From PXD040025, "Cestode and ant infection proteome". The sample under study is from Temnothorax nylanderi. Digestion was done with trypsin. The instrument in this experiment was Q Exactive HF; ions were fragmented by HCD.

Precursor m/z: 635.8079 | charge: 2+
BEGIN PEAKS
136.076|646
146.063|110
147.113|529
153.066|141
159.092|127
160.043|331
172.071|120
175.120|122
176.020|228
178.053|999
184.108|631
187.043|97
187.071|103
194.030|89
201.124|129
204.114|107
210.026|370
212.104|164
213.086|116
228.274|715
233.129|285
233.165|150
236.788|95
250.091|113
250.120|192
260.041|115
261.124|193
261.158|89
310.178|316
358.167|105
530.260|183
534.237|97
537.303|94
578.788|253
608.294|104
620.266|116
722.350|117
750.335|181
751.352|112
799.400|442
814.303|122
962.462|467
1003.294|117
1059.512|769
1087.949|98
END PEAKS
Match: NPPYFDNLYK (prob. 0.99)
Calculated monoisotopic mass: 1269.6030 Da
Bond coverage: 7 of 9
Precursor neutral mass: 1269.601 Da
Residues the ladder does not order: F5-D6, N7-L8
Ion assignments:
ion	m/z
Y immonium	136.076
y1	147.113
a2	184.108
b2	212.104
PY-CO internal	233.129
PY internal	261.124
y2	310.178
y8 2+	530.260
y4	537.303
y9 2+	578.788
y6	799.400
y7	962.462
y8	1059.512